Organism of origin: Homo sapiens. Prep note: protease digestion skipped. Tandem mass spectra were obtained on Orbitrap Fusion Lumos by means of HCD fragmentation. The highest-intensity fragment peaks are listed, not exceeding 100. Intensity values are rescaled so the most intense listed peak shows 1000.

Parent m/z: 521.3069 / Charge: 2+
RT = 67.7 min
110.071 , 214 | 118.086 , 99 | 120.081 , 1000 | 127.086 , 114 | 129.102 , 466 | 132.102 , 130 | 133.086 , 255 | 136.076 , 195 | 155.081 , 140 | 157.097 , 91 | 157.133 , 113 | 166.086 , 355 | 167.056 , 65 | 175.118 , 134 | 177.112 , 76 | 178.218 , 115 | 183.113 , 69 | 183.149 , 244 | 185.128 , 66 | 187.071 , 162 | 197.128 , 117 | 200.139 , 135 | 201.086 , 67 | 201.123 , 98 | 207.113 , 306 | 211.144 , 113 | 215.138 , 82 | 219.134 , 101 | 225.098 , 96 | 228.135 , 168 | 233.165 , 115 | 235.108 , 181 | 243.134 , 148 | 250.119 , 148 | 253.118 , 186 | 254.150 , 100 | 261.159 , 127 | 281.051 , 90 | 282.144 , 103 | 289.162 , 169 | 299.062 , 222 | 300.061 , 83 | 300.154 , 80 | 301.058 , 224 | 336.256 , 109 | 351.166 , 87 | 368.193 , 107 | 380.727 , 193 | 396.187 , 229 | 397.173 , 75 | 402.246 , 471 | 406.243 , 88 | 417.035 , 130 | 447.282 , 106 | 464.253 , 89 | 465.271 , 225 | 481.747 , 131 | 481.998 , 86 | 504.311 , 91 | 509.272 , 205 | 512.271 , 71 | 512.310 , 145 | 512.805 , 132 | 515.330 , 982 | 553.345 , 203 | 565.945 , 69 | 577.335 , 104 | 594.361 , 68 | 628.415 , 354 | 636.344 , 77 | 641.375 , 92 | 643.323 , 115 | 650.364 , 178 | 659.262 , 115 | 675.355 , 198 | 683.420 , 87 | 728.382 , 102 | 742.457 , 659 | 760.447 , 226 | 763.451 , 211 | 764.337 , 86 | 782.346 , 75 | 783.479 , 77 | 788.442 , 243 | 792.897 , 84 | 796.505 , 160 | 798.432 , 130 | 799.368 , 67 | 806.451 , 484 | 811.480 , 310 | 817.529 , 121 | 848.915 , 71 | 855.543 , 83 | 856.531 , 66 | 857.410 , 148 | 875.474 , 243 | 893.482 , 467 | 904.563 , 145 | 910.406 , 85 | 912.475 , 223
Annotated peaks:
* 175.12 = y1
* 289.16 = y2
* 402.25 = y3
* 515.33 = y4
* 628.42 = y5
* 742.46 = y6
* 855.54 = y7
* 187.07 = b2
* 300.15 = b3
* 282.14 = b3-H2O
* 396.19 = b4-H2O
* 397.17 = b4-NH3
* 509.27 = b5-H2O
Leading candidate: EGLNILLNR - 0.99
Modified residues: none
Elemental formula: C45H80N14O14
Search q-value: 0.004
Taxon: Homo sapiens
Neutral mass: 1040.599 Da
Order not shown by the fragments: E1-G2
Probable second peptide in the scan: FSGIRNISF (2+, m/z 520.78): y1 166.09, b2 235.11, y2 253.12, y5 636.34, b6 675.36, b7 788.44, y7 806.45, b8 875.47, y8 893.48